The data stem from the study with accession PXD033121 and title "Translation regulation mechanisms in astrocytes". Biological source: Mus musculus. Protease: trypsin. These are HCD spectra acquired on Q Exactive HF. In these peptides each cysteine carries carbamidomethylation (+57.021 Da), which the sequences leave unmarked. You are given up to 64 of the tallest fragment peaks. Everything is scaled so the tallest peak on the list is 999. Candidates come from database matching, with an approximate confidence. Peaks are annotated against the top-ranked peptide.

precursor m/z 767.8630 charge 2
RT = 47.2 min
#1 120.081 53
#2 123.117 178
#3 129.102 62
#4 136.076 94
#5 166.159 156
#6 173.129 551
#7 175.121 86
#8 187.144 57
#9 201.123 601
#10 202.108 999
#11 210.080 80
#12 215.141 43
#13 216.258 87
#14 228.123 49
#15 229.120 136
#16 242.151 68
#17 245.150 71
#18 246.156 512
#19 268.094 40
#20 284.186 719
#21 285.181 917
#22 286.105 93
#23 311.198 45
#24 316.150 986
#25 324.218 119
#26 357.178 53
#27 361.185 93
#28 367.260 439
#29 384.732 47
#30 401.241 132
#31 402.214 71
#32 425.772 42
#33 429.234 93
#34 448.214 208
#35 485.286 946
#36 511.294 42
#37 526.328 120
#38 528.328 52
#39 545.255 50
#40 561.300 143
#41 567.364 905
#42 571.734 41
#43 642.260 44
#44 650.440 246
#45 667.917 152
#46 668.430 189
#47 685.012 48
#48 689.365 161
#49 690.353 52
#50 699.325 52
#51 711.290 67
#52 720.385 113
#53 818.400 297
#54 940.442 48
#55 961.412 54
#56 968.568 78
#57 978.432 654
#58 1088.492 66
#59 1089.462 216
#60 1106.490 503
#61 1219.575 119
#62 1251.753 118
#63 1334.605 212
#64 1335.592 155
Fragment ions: {"y1": 175.121, "y2": 246.156, "y3": 361.185, "y4": 448.214, "y5": 561.300, "y6": 689.365, "y7": 818.400, "y8": 978.432, "y9": 1106.490, "y10": 1219.575, "y11": 1334.605, "b2": 201.123, "b3": 316.150, "b4": 429.234, "y8-NH3": 961.412, "y9-NH3": 1089.462, "a2": 173.129, "a4": 401.241, "int(LD)": 229.120, "int(IQ)": 242.151, "int(DIQ)": 357.178}
Match: SLDIQCEQLSDAR
Match confidence: 99%
Lower-ranked matches: none
Elemental formula: C61H103N19O25S
Calculated monoisotopic mass: 1533.7093 Da
Precursor error: +1.4 ppm
Bonds covered: 11 of 12
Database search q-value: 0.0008
Protein match: Ribonuclease inhibitor (Rnh1, Q91VI7)
Order not fixed by the main ion series: S1-L2